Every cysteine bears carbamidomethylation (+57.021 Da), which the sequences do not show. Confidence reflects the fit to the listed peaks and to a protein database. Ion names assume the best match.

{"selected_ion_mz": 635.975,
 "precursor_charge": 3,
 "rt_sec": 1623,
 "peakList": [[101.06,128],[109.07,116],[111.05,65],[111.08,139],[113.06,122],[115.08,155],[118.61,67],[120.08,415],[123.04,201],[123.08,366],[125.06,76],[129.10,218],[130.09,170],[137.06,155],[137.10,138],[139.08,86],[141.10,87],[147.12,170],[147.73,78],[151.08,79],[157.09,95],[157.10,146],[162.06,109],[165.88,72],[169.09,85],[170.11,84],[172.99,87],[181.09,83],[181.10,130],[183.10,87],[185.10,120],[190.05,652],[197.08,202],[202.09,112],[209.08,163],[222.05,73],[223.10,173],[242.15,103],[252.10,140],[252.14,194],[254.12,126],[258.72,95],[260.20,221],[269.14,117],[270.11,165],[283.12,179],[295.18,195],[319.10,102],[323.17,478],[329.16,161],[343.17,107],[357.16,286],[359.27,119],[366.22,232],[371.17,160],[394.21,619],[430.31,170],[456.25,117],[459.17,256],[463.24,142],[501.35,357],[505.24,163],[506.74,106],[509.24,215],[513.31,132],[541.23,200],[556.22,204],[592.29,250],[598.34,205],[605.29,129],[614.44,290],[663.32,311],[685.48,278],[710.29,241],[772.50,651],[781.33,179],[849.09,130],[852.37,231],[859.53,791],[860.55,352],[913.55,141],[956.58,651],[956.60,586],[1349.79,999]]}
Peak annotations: 129.10 y1-H2O | 130.09 y1-NH3 | 147.12 y1 | 162.06 a1 | 190.05 b1 | 242.15 internal AAV | 252.14 internal PPG | 260.20 y2 | 319.10 b2 | 323.17 internal PPGA | 359.27 y3 | 394.21 internal PPGAA | 430.31 y4 | 456.25 internal PSSAL | 501.35 y5 | 556.22 b5-H3PO4 | 614.44 y6 | 685.48 y7 | 710.29 b7-H3PO4 | 772.50 y8 | 781.33 b8-H3PO4 | 852.37 b9-H3PO4 | 859.53 y9 | 956.58 y10 | 1349.79 y15
Candidate sequences:
* (+42.01)-M(+15.99)EGT(+79.97)PPGAAPSSALAAVLK | 0.99
Calculated mass: 1904.8955 Da | Bonds covered: 13 of 18 | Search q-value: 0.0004 | Taxon: Mus musculus | Measured neutral mass: 1904.903 Da | Order not fixed by the main ion series: G3-T4, P5-A9

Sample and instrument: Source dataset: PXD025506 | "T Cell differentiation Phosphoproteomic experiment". Organism(s): Mus musculus. The study asks how T cell receptor, TGF-beta receptor and IL-6 receptor signals combine to shape early kinase signalling during regulatory T cell versus Th17 induction. D10.G4.1 mouse CD4+ T cells were left unactivated or stimulated for 10 min with combinations of CD3/CD28 beads, TGF-beta1 and IL-6 (four biological replicates), and phosphopeptides were quantified label-free. Sample details: strain: D10.G4.1 T cell line; material: CD4+ T cells; time: 10 min; medium: RPMI 1640 with 10% fetal bovine serum and IL-2; extract: Fe-NTA phosphopeptide enrichment of tryptic digest. Protein digestion was performed with trypsin. Note that the instrument was Q Exactive HF.